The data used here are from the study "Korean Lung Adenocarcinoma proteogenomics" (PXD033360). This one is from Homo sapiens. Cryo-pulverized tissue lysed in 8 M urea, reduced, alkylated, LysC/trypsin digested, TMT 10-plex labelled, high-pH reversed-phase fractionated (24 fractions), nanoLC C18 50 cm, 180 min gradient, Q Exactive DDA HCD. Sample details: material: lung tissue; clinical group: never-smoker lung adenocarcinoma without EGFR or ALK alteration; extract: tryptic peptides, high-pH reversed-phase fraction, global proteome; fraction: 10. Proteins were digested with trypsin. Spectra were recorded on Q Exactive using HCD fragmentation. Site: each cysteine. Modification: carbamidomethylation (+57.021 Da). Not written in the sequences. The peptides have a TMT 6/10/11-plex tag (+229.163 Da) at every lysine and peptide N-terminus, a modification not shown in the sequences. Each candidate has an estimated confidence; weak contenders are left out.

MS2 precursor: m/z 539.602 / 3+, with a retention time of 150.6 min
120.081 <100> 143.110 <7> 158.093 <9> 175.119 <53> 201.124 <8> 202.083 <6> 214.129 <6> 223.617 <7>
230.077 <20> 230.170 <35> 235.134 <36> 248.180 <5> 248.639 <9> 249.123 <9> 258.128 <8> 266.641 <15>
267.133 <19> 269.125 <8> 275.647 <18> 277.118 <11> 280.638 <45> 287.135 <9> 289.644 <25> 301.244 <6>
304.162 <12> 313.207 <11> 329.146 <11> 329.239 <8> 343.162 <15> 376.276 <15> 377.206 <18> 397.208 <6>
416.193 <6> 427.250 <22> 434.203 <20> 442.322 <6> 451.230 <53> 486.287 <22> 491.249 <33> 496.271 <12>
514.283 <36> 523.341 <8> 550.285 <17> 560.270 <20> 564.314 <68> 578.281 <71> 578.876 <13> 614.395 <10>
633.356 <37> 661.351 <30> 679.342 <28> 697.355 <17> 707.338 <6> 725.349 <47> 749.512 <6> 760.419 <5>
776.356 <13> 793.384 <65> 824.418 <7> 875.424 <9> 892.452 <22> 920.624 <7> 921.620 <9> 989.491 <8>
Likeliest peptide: M[Oxidation]NSFVNDIFER (confidence 0.99)
Mods: oxidation on M1; Explained intensity: 70%; Backbone bonds with an ion: 10 of 10; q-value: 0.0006; Observed mass: 1615.784 Da; Stretches of unproven order: none
Peaks accounted for: 120.081 F immonium, 578.281 b3, 564.314 y4, 793.384 y6, 175.119 y1, 451.230 y3, 725.349 b4, 514.283 b3-CH4SO, 230.170 tag ion, 491.249 b2, 661.351 b4-CH4SO, 679.342 y5, 892.452 y7, 427.250 b2-CH4SO, 560.270 b3-H2O, 434.203 y3-NH3, 230.077 internal ND, 377.206 b1, 550.285 a3, 697.355 a4, 343.162 internal NDI, 776.356 y6-NH3, 304.162 y2, 277.118 internal FE, 329.146 internal VND, 158.093 y1-NH3, 287.135 y2-NH3, 249.123 internal FE-CO, 875.424 y7-NH3, 989.491 b7-CH4SO, 824.418 b5, 202.083 internal NS, 707.338 b4-H2O, 760.419 b5-CH4SO